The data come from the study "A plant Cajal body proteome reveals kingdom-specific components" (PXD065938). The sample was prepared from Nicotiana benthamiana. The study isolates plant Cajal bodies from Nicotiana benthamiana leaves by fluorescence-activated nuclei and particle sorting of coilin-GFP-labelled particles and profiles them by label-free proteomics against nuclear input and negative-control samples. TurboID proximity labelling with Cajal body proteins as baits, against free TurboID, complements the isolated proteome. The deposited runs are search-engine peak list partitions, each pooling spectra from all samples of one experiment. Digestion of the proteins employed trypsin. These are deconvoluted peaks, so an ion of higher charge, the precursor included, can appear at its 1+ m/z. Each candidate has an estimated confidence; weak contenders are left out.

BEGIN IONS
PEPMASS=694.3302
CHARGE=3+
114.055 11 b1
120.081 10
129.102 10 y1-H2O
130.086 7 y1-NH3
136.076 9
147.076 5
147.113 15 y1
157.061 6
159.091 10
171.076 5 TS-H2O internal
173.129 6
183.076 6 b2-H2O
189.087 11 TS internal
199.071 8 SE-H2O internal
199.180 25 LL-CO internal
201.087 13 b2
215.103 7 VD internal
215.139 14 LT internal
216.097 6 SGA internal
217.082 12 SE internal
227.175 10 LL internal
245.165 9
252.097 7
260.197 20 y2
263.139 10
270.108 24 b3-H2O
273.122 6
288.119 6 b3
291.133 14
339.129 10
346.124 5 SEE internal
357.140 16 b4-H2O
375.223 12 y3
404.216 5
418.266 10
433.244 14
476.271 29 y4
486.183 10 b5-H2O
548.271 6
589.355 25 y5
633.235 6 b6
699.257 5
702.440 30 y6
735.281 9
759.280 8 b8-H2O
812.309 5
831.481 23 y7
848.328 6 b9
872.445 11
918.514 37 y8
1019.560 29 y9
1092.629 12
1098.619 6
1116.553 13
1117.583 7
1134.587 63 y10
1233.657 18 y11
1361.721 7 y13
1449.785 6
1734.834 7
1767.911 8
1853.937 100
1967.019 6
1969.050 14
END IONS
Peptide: (+42.01)-ASSSEESGAVDTSELLTDLK 85%
PTMs: acetylation on the N-terminus | Chemical formula: C85H141N21O39 | Monoisotopic mass: 2079.9696 Da | Precursor mass error: -0.4 ppm | Share of listed intensity explained: 61% | Cleavages seen: 16 of 19 | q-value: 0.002